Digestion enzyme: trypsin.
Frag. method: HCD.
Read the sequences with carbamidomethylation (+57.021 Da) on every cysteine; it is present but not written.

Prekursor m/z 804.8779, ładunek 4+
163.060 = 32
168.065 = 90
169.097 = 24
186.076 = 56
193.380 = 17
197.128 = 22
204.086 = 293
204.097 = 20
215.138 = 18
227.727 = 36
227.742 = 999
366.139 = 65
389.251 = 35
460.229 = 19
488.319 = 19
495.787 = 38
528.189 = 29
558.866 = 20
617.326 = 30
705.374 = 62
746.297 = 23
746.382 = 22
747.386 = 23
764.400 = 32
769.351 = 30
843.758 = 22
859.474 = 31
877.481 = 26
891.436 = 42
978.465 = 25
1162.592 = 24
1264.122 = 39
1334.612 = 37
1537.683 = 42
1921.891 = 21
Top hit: ITAPAYFILGGN(+892.32)QSGEGCVITR [probable]
Mods: an N-glycan of composition HexNAc2Hex3 on N12
Chemical formula: C136H218N30O57S
Theoretical neutral mass: 3215.4803 Da
Mass error: +0.7 ppm
Share of listed intensity explained: 43%
Bond coverage: 10 of 21
Precursor neutral mass: 3215.482 Da
Stretches of unproven order: I1-T2, A3-Y6, G10-Q13, G15-E16, G17-C18, I20-R22
Fragment ions: HexNAc-2H2O 168.065, internal AP 169.097, HexNAc-H2O 186.076, b2-H2O 197.128, HexNAc 204.086, b2 215.138, HexHexNAc 366.139, y3 389.251, y4 488.319, Hex2HexNAc 528.189, b6 617.326, y6 705.374, b7-H2O 746.382, b7 764.400, b8-H2O 859.474, b8 877.481, y8 891.436, y9 978.465, Y0++ 1162.592, Y1++ 1264.122, y13 1334.612